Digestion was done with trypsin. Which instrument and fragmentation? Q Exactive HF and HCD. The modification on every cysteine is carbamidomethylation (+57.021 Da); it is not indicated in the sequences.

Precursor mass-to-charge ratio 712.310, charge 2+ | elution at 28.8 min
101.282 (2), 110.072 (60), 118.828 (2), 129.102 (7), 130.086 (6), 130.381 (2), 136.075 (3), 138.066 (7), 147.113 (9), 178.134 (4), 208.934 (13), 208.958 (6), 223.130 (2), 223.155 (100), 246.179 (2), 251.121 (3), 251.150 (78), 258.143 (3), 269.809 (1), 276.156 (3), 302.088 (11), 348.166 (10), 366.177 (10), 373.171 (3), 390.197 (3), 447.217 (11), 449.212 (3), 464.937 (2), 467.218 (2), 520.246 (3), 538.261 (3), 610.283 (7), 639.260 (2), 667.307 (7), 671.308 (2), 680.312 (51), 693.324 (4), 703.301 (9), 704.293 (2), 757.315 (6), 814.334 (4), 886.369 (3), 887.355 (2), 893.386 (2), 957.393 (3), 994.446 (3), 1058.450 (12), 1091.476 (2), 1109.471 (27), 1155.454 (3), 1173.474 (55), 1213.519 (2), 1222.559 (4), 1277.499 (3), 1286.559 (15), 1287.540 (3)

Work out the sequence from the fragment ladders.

At charge 2+, a precursor m/z of 712.310 gives a neutral mass of 1422.605 Da.

We read the y series from the C-terminus, starting from water plus a proton (19.018):
y1 147.113: +128.095 = K
y2 276.156: +129.043 = E
y3 390.197: +114.041 = N
y4 447.217: +57.020 = G
y5 610.283: +163.066 = Y
y6 757.315: +147.032 = M(+15.99)
y7 886.369: +129.054 = E
y8 957.393: +71.024 = A
y9 1058.450: +101.057 = T
y10 1173.474: +115.024 = D
y11 1286.559: +113.085 = L/I
Subtract the last y ion from the whole peptide (MH+): 137.05 = H

b series, N-terminal end first, starting from the mass of a proton (1.007):
b2 251.150: +250.143 = tentatively H + L/I, order unknown
b3 366.177: +115.027 = D
b4 467.218: +101.041 = T
b5 538.261: +71.043 = A
b6 667.307: +129.046 = E
b7 814.334: +147.027 = M(+15.99)
b? 1277.499: +463.165 = a stretch that the mass alone does not identify
Mass difference, last b ion to MH+ minus H2O: 128.10 = K

Spectrum assigned to HIDTAEM[Oxidation]YGNEK (calc. 1422.609 Da). The masses do not tell L from I, so that choice is not read from the ladders.

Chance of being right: 0.99
Interpreted peaks: immonium H (110.072) | y1-H2O (129.102) | y1-NH3 (130.086) | immonium Y (136.075) | y1 (147.113) | a2 (223.155) | b2 (251.150) | y2-H2O (258.143) | y2 (276.156) | b3-H2O (348.166) | b3 (366.177) | y3-NH3 (373.171) | y3 (390.197) | y4 (447.217) | b4-H2O (449.212) | b4 (467.218) | b5-H2O (520.246) | b5 (538.261) | y5 (610.283) | b11²⁺ (639.260) | b6 (667.307) | prec-CH4SO²⁺ (680.312) | y6-CH4SO (693.324) | prec-H2O²⁺ (703.301) | y6 (757.315) | b7 (814.334) | y7 (886.369) | y8 (957.393) | y9-CH4SO (994.446) | y9 (1058.450) | y10-CH4SO (1109.471) | y10-H2O (1155.454) | y10 (1173.474) | b11-CH4SO (1213.519) | y11-CH4SO (1222.559) | b11 (1277.499) | y11 (1286.559)